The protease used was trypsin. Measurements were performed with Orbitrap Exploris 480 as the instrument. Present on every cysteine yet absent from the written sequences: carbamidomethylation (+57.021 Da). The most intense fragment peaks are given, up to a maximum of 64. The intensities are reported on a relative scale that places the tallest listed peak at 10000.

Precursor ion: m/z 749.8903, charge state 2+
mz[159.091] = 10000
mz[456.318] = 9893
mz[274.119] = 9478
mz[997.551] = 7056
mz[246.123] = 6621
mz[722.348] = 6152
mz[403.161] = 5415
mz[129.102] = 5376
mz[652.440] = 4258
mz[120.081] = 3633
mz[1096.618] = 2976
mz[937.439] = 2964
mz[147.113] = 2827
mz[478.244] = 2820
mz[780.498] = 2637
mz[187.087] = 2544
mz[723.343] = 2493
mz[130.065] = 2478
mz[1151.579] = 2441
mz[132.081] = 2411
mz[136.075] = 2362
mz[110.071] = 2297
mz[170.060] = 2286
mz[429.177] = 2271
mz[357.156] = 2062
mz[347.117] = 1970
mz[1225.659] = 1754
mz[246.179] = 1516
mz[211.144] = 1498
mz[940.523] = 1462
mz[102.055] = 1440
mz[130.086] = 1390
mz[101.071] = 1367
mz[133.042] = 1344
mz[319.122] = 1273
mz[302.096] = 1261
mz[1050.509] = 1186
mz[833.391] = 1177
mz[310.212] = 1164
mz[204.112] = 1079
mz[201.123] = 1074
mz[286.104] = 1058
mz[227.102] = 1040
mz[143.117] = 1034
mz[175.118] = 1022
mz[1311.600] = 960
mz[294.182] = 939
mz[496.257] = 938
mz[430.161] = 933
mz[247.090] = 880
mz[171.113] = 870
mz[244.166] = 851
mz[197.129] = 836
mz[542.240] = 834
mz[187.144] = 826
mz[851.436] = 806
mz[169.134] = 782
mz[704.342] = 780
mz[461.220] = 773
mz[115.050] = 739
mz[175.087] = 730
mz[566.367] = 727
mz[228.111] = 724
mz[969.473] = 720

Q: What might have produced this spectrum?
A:
* SWEVGCGAPVPLVK, 99%

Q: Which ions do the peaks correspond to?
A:
imm. W: 159.091
y4: 456.318
b2: 274.119
y10: 997.551
a2: 246.123
b3: 403.161
y1-H2O: 129.102
y6: 652.440
y11: 1096.618
y1: 147.113
y8: 780.498
y12: 1225.659
y2: 246.179
internal-PL: 211.144
y9: 940.523
imm. E: 102.055
y1-NH3: 130.086
imm. C(cam): 133.042
internal-VPL: 310.212
internal-PVP: 294.182
internal-PV: 197.129
internal-PV-CO: 169.134

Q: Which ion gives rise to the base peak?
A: The peak at m/z 159.091 comes from imm. W, that is, the immonium ion of tryptophan.

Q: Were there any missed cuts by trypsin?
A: There are none.